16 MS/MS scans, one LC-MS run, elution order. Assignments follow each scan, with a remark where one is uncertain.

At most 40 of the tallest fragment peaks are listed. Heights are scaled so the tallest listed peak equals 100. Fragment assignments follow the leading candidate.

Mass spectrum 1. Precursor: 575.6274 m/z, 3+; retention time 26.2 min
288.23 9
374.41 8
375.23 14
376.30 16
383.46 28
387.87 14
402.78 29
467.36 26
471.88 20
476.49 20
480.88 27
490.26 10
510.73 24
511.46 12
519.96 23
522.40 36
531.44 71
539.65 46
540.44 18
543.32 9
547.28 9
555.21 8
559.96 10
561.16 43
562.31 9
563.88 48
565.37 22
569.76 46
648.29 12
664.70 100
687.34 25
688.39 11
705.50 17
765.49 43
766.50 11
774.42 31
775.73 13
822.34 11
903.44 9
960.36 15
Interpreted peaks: none
Best hit: unknown
Precursor neutral mass: 1723.860 Da

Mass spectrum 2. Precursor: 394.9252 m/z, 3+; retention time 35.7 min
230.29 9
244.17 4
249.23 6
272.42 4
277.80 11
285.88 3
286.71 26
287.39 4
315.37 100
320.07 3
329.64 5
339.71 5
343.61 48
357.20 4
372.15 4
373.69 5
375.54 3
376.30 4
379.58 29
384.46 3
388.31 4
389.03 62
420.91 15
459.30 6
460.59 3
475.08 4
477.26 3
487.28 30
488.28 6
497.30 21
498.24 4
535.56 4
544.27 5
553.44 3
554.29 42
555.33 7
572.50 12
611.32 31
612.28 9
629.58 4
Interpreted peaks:
ion	m/z
y2^2	230.29
b4^2	277.80
y3^2	286.71
y4^2	315.37
y5^2	343.61
y1	376.30
p-H2O^3	389.03
y7^2	420.91
y2	459.30
b3	497.30
b3 13C	498.24
b4	554.29
y3	572.50
b5	611.32
b5 13C	612.28
Best hit: [TMT6plex]-IPGGGIT[Dehydrated]K[TMT6plex] (fairly high)
PTMs: a TMT 6/10/11-plex tag on the N-terminus, dehydration on T7 and a TMT 6/10/11-plex tag on K8
Bonds covered: 6 of 7
Precursor neutral mass: 1181.754 Da

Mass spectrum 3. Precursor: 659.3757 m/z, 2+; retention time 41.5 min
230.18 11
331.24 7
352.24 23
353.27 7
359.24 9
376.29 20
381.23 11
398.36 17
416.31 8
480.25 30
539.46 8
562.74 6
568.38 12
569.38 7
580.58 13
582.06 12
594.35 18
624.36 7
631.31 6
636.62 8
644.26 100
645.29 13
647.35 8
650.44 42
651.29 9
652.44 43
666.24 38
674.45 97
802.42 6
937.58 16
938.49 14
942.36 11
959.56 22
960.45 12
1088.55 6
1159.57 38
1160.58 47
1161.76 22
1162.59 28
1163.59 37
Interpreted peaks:
ion	m/z
a1	331.24
b1	359.24
y1	376.29
b2-H2O	398.36
b2	416.31
y6^2	480.25
y2	539.46
p-H2O^2	650.44
y3	652.44
b4	666.24
b6	942.36
y6	959.56
y6 13C	960.45
Best hit: [TMT6plex]-EGLDIYK[TMT6plex], carrying a sodium ion in place of a proton (+21.982 Da) at an undetermined site (medium); else [TMT6plex]-EGLDPNSK[TMT6plex] (very low)
Precursor neutral mass: 1316.737 Da

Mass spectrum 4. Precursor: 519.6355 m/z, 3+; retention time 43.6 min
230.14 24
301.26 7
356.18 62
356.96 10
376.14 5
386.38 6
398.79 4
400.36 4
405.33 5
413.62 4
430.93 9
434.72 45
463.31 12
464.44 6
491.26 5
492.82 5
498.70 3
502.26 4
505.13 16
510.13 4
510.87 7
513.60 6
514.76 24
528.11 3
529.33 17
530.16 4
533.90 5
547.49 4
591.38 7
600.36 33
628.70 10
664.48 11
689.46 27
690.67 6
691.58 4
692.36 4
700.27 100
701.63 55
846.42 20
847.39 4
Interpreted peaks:
ion	m/z
b1	301.26
y1	376.14
b2	400.36
b6^2	434.72
y2	463.31
b7^2	491.26
y7^2	514.76
b3	529.33
b3 13C	530.16
b9^2	591.38
y9^2	628.70
y4	689.46
Best hit: [TMT6plex]-AVETTDIISK[TMT6plex], carrying a sodium ion in place of a proton (+21.982 Da) at an undetermined site (fairly high)
Precursor neutral mass: 1555.885 Da

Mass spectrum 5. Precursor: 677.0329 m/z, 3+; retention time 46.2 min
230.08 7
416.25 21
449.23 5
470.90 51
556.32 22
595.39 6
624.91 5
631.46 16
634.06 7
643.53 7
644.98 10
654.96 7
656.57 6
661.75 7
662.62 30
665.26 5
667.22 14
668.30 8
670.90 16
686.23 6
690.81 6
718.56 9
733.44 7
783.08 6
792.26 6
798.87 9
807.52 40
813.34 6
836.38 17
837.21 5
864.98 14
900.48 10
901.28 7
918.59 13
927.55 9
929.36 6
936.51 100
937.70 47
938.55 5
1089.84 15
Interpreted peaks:
ion	m/z
b2	416.25
b4-H2O or b9^2	556.32
y4	631.46
b11^2	656.57
b12-H2O^2	690.81
y5	718.56
y14-NH3^2 or y14-H2O^2	798.87
y14^2	807.52
y15^2	864.98
y7	918.59
Best hit: [TMT6plex]-ADASSLTVDVTSPASK[TMT6plex], carrying a sodium ion in place of a proton (+21.982 Da) at an undetermined site (low)
Precursor neutral mass: 2028.077 Da

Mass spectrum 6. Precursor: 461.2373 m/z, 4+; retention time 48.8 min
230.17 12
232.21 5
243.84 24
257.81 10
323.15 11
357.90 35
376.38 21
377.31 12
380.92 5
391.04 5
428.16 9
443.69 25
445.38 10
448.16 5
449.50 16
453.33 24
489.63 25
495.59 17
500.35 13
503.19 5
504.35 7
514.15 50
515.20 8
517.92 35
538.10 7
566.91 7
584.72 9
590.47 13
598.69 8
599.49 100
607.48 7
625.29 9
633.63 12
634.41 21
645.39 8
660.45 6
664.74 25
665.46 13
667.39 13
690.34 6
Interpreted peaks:
ion	m/z
y2^2	232.21
b2^2	257.81
y1	376.38
y2-H2O	445.38
y10^3	489.63
b2	514.15
b2 13C	515.20
y7^2	517.92
b7^2 or y8-H2O^2	590.47
y8^2	599.49
y9^2	664.74
b9^2	690.34
Best hit: [TMT6plex]-FHMYEGYSLSK[TMT6plex] with a sodium ion in place of a proton (+21.982 Da); the site is not settled (fairly high)
Precursor neutral mass: 1840.920 Da

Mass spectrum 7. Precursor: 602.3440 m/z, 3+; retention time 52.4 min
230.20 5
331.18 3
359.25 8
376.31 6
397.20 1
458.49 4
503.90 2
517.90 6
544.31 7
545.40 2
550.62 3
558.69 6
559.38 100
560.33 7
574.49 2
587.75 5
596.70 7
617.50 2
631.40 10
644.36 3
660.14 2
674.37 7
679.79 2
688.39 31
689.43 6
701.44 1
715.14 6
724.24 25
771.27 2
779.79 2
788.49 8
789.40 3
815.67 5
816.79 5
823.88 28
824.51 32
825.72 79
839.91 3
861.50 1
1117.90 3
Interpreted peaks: none
Best hit: no confident match
Precursor neutral mass: 1804.010 Da

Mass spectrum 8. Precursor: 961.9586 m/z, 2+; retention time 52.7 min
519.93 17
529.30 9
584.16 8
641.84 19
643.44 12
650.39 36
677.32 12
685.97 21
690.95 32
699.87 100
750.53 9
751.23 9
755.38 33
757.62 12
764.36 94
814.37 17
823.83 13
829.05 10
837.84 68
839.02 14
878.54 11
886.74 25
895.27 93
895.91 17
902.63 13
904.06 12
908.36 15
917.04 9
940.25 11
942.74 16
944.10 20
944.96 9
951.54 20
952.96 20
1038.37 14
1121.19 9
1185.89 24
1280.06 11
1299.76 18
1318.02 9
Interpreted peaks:
ion	m/z
b8^2	519.93
b3	529.30
b4	643.44
b10^2	650.39
b11^2	699.87
b5	757.62
b12^2	764.36
b6	814.37
b13^2	837.84
b7	951.54
p-H2O^2	952.96
b10	1299.76
Best hit: [TMT6plex]-SIVNNGHSFNVEFDD (high)
PTMs: a TMT 6/10/11-plex tag on the N-terminus
Bonds covered: 10 of 14
Precursor neutral mass: 1921.903 Da
Specificity: one end was not made by the enzyme

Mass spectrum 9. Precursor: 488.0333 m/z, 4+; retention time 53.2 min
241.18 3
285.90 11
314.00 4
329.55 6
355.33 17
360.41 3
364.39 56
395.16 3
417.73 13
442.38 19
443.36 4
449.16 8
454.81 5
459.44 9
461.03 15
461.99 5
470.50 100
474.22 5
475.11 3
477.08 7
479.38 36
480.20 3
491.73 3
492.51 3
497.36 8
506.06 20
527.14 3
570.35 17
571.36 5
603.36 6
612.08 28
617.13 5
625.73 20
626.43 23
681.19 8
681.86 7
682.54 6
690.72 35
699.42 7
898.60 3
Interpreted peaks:
ion	m/z
b3^2	285.90
y4^2	364.39
y9^3	417.73
b2	442.38
b2 13C	443.36
b6^2	449.16
y2-H2O	459.44
y6^2	470.50
b7^2	506.06
y7^2	527.14
b3	570.35
b3 13C	571.36
b9^2	612.08
y9^2	625.73
y10^2	690.72
b4	699.42
Best hit: [TMT6plex]-VLQEDT[Dehydrated]LPDLHTK[TMT6plex] (low); else [TMT6plex]-VLQED[Dehydrated]TLPDLHTK[TMT6plex] (very low)
Precursor neutral mass: 1948.104 Da

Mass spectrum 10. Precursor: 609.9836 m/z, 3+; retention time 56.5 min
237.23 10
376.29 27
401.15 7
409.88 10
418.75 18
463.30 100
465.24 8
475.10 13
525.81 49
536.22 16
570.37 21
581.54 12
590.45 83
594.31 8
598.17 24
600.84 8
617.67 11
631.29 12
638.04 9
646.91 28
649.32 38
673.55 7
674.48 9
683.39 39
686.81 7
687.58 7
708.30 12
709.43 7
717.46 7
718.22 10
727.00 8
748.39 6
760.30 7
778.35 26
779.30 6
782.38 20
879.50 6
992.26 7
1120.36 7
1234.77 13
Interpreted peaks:
ion	m/z
y1	376.29
y5^2	418.75
y2	463.30
b4	465.24
y7^2	525.81
b5	536.22
y8-H2O^2	581.54
y8^2	590.45
y3	594.31
b11^2	617.67
b6-H2O	631.29
y9-H2O^2	638.04
y9^2	646.91
b6	649.32
y10-H2O^2	673.55
b12-H2O^2	674.48
b12^2	683.39
y4	708.30
y4 13C	709.43
y11^2 or b13-H2O^2	718.22
b13^2	727.00
b7-H2O	760.30
b7	778.35
b7 13C	779.30
y12^2	782.38
b8	879.50
Best hit: TYEAALETIQNMSK[TMT6plex] (high)
PTMs: a TMT 6/10/11-plex tag on K14
Bonds covered: 11 of 13
Precursor neutral mass: 1826.929 Da

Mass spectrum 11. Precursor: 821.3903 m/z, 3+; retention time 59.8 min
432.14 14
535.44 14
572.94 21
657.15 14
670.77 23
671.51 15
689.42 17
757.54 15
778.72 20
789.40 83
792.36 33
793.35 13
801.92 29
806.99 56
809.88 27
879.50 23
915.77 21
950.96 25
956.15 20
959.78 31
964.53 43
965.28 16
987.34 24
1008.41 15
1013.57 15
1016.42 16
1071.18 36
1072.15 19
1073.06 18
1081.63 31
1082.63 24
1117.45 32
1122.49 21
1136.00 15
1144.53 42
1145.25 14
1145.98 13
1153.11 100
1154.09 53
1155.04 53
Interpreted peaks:
ion	m/z
b2	432.14
y4	535.44
b11^2	670.77
b5	689.42
b13^2	792.36
y7	879.50
y16^2	915.77
y17^2	959.78
b16^2	964.53
y8	1008.41
y18^2	1016.42
b18^2	1071.18
y19^2	1081.63
y9	1122.49
b19^2	1144.53
Best hit: [TMT6plex]-AMLSGPGQFAENETNEVNFR plus a sodium ion in place of a proton (+21.982 Da), site not determined (fairly high)
Precursor neutral mass: 2461.149 Da

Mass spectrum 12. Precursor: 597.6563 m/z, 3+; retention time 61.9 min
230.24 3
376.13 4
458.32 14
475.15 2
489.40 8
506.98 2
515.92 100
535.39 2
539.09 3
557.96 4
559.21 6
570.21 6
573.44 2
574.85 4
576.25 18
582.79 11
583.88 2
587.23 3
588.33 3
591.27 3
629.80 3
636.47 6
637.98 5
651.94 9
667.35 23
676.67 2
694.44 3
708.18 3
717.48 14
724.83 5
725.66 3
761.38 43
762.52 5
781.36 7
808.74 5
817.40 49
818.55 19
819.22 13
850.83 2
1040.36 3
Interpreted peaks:
ion	m/z
b2	458.32
y2	489.40
y6^2	515.92
y7^2	573.44
b8^2	576.25
b9^2	651.94
y9^2	667.35
y10^2	724.83
b5	761.38
b5 13C	762.52
Best hit: [TMT6plex]-LDSTDIYNELK[TMT6plex] with a sodium ion in place of a proton (+21.982 Da); the site is not settled (fairly high)
Precursor neutral mass: 1789.947 Da

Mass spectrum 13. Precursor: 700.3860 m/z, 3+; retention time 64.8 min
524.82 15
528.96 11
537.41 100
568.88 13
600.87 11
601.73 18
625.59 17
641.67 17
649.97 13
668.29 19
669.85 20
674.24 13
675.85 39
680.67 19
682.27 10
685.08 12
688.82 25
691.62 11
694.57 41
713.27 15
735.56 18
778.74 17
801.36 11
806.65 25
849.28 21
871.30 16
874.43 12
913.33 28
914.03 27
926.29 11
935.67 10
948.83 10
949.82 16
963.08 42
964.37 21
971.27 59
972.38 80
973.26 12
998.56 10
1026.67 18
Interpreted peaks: none
Best hit: unknown
Precursor neutral mass: 2098.136 Da

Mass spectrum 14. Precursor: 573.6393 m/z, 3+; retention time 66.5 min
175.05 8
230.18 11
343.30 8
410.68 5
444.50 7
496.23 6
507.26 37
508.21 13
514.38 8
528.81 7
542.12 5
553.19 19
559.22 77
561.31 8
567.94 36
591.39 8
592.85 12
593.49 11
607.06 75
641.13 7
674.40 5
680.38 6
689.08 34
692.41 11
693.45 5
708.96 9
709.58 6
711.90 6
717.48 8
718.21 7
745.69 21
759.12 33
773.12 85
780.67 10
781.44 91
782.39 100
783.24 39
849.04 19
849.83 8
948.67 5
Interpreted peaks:
ion	m/z
y1	175.05
b1	343.30
y4	507.26
y4 13C	508.21
y10^2	514.38
p-H2O^3	567.94
b3	591.39
b10^2	607.06
b4-H2O	674.40
y13^2	689.08
b4	692.41
b4 13C	693.45
b12^2	708.96
b13^2	773.12
b8	948.67
Best hit: [TMT6plex]-LTFTAGGAIEFGQR with a sodium ion in place of a proton (+21.982 Da) (unlocalised) (fairly high)
Precursor neutral mass: 1717.896 Da

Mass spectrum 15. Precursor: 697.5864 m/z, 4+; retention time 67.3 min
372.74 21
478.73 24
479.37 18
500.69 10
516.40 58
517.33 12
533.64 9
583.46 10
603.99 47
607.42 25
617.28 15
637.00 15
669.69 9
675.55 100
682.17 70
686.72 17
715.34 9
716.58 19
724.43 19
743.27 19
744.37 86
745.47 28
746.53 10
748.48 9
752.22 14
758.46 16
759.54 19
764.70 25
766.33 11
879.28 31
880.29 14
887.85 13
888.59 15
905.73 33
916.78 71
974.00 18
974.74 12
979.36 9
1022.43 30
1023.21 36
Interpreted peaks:
ion	m/z
b4^2	372.74
b6^2	478.73
y4	516.40
y4 13C	517.33
b3	607.42
y5	617.28
b4	744.37
b4 13C	745.47
b12^2	759.54
y7	879.28
y7 13C	880.29
y15^2	887.85
b14^2	905.73
y16^2	916.78
y17^2	974.00
y18^2	1022.43
Best hit: [TMT6plex]-ITYHPDGPEGQAYEVDFTPPFR and a sodium ion in place of a proton (+21.982 Da), position not fixed by the fragments (fairly high)
Precursor neutral mass: 2786.316 Da

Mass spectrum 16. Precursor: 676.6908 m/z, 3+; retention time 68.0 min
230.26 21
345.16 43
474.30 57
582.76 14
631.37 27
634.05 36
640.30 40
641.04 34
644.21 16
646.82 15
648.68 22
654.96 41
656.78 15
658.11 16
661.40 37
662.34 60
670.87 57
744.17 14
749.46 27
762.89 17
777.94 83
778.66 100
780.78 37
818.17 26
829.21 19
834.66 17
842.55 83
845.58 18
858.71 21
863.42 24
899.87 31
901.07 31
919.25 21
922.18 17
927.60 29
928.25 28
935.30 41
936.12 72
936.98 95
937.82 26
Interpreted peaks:
ion	m/z
y3	345.16
y4	474.30
y11-H2O^2	631.37
y11^2	640.30
p-H2O^3	670.87
b4	749.46
b11^2	777.94
b12^2	842.55
b5-H2O	845.58
b5	863.42
b14^2	927.60
Best hit: [TMT6plex]-YINENLIINTDELGR plus a sodium ion in place of a proton (+21.982 Da), site not determined (low)
Precursor neutral mass: 2027.051 Da

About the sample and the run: The study's record names Homo sapiens and Mus musculus. enzyme=trypsin. Fragmented by CID. Fragment tolerance: 0.5 m/z.